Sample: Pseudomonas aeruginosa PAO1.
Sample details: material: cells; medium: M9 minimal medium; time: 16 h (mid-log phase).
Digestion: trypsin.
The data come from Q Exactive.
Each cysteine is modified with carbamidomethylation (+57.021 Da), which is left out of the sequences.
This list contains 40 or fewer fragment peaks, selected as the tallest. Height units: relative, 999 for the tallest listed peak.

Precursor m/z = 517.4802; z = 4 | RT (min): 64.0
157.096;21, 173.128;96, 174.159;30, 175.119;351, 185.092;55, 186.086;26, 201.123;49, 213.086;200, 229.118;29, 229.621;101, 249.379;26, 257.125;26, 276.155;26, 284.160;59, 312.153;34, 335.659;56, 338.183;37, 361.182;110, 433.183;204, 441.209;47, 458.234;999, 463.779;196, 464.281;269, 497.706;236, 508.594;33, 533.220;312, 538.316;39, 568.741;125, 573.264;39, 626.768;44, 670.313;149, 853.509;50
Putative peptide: TVHHM(ox)QDEAANFPDPADR (confidence 99%)
Modified residues: oxidation on M5
Monoisotopic mass: 2065.8912 Da
Explained intensity: 80%
Bond coverage: 11 of 17
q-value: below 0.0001
Protein: RNA polymerase-binding transcription factor DksA (dksA, G3XD14)
Protein positions: 55-72
Species: Pseudomonas aeruginosa
Measured neutral mass: 2065.892 Da
Ions assigned:
a2	173.128
y1	175.119
internal-PD-CO	185.092
internal-AN	186.086
b2	201.123
internal-PD	213.086
b4-H2O++	229.118
y4++	229.621
internal-AAN	257.125
y6++	335.659
b3	338.183
y3	361.182
b7++	433.183
y4-NH3	441.209
y4	458.234
b8++	497.706
b9++	533.220
b10++	568.741
y5	573.264
y6	670.313